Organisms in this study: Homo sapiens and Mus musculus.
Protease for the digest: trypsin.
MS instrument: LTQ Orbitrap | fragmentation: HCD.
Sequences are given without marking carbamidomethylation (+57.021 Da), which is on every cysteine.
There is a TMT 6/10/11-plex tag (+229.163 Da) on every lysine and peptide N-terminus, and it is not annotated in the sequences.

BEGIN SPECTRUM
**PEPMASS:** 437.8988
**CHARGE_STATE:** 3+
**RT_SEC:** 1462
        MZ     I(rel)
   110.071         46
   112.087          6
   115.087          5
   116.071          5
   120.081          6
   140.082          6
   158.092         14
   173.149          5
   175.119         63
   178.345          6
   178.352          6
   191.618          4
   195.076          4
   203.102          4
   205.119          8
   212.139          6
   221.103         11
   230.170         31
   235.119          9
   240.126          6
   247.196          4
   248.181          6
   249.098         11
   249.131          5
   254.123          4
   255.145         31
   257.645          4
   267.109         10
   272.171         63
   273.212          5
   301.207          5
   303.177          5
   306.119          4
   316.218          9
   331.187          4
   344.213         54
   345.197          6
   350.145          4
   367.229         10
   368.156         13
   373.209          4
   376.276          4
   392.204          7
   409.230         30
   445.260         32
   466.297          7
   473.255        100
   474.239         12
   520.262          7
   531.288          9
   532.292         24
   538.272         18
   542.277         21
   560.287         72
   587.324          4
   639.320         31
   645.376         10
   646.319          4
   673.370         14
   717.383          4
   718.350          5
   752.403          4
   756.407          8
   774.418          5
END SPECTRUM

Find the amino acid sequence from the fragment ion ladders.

Neutral mass 1310.675 Da (precursor m/z 437.8988, 3+).

y ladder as read from the C-terminus, with water plus a proton (19.018) as the base:
y1 175.119: +156.101 = R
y2 272.171: +97.052 = P
y3 409.230: +137.059 = H
y4 538.272: +129.042 = E
y5 639.320: +101.048 = T
y6 752.403: +113.083 = L/I
Interval from the last y ion to the full peptide (MH+): 559.28 = an unread stretch

Starting from a proton (1.007), the b series reads from the N-terminus:
b1 344.213: +343.206 = N with the terminal +229.16
b2 473.255: +129.042 = E
b3 560.287: +87.032 = S
b4 673.370: +113.083 = L/I
b5 774.418: +101.048 = T

The peptide matched here is NESLTEHPR; its mass is calculated as 1310.678 Da. The steps do not tell L from I, so the letters chosen there are not shown by the ladders.

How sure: near certain
Ions assigned:
110.071	imm H
112.087	imm R-17
158.092	y1-17
175.119	y1
205.119	y3^2
230.170	cleaved tag
235.119	int(HP)
249.098	int(EH-18)
255.145	y2-17
267.109	int(EH)
272.171	y2
316.218	a1
344.213	b1
350.145	int(TEH-18)
368.156	int(TEH)
392.204	y3-17
409.230	y3
445.260	a2
473.255	b2
520.262	y4-18
532.292	a3
538.272	y4
542.277	b3-18
560.287	b3
639.320	y5
645.376	a4
673.370	b4
752.403	y6
756.407	b5-18
774.418	b5